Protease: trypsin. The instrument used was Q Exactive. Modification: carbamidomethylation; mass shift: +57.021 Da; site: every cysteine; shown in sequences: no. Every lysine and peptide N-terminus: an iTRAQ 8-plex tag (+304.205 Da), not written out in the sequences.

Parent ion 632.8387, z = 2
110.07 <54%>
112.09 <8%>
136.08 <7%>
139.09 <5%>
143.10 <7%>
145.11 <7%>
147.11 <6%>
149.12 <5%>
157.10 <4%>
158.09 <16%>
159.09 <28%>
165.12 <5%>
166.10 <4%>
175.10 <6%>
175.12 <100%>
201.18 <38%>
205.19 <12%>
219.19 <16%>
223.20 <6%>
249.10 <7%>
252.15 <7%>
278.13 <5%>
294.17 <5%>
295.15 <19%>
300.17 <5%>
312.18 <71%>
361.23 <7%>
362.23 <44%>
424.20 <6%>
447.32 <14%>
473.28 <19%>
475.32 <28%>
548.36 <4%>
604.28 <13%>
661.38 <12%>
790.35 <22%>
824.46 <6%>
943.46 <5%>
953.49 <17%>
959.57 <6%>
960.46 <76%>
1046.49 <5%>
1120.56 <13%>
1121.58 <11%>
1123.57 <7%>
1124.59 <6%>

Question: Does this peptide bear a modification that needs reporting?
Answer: None.

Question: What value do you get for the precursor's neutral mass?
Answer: 1263.663 Da, i.e. (m/z − 1.00728) × 2.

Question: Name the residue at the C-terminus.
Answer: Arginine, written R.

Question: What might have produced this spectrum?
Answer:
1. GIWYEHR, probability 99%

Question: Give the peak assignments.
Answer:
175.12 y1
312.18 y2
604.28 y4
790.35 y5
362.23 b1
475.32 b2
661.38 b3
824.46 b4
953.49 b5
158.09 y1-NH3
295.15 y2-NH3
424.20 y3-NH3
447.32 a2
300.17 int(IW)
110.07 imm H
112.09 imm R-NH3
136.08 imm Y
159.09 imm W

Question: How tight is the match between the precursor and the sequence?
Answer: The mass error is -3.1 ppm, as the calculated m/z is 632.8406.

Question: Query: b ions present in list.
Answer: b1, b2, b3, b4 and b5.

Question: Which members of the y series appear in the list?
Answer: y1, y2, y4 and y5.

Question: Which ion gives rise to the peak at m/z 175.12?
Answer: That's y1 at m/z 175.12, in other words the last residue (R), charge 1+.